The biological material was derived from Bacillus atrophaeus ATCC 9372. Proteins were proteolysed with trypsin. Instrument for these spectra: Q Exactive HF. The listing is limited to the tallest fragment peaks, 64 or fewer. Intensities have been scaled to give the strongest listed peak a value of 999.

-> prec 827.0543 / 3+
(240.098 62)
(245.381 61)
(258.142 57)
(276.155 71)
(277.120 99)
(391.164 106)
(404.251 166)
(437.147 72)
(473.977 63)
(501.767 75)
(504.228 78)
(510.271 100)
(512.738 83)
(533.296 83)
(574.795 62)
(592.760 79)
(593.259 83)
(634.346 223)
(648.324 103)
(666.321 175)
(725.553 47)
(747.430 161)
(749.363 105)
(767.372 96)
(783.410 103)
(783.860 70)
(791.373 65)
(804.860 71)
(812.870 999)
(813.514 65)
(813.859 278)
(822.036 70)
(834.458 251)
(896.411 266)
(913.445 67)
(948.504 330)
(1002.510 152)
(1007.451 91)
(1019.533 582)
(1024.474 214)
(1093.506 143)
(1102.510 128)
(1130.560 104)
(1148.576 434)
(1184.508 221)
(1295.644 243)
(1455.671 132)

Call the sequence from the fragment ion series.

The precursor ion (m/z 827.0543, charge 3+) has a neutral mass of 2478.141 Da.

We read the y series from the C-terminus, starting from water plus a proton (19.018):
y2 276.155: +257.137 = possibly E + K, or R + T
y3 404.251: +128.096 = K
y4 533.296: +129.045 = E
y5 634.346: +101.050 = T
y6 747.430: +113.084 = L/I
y7 834.458: +87.028 = S
y8 948.504: +114.046 = N
y9 1019.533: +71.029 = A
y10 1148.576: +129.043 = E
y11 1295.644: +147.068 = F
y12 1455.671: +160.027 = C(+57.02)
Subtracting the last y ion from MH+: 1023.48 = a gap of unknown composition

Series: b; read from: N-terminus; start: a proton (1.007):
b(n) 666.321: +665.314 = a gap of unknown composition
b(n) 767.372: +101.051 = T
b(n) 896.411: +129.039 = E
b(n) 1024.474: +128.063 = Q
b(n) 1184.508: +160.034 = C(+57.02)

Reading, N- to C-terminus: (665.314 Da)TEQC(+57.02)FEANSLTEK(257.137 Da) (unresolved stretches are given as masses). Leu and Ile weigh the same, so both are written L.

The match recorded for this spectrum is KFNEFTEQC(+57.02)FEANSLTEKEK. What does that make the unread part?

665.314 = KFNEF (calculated 665.317)
257.137 = EK (calculated 257.138)
Whole peptide: calculated 2478.137 Da, measured 2478.141.

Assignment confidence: high, 99%
Peak assignments: 276.155 (y2); 404.251 (y3); 533.296 (y4); 634.346 (y5); 747.430 (y6); 834.458 (y7); 948.504 (y8); 1019.533 (y9); 510.271 (y9++); 1148.576 (y10); 574.795 (y10++); 1295.644 (y11); 648.324 (y11++); 1455.671 (y12); 666.321 (b5); 767.372 (b6); 896.411 (b7); 1024.474 (b8); 512.738 (b8++); 1184.508 (b9); 592.760 (b9++); 1102.510 (b18++); 258.142 (y2-H2O); 1002.510 (y9-NH3); 501.767 (y9-NH3++); 1130.560 (y10-H2O); 783.860 (y13-NH3++); 749.363 (b6-H2O); 1007.451 (b8-NH3); 504.228 (b8-NH3++); 1093.506 (b18-H2O++); 277.120 (int EF); 391.164 (int FNE); 437.147 (int C(+57.02)FE); 593.259 (b9++ M+1)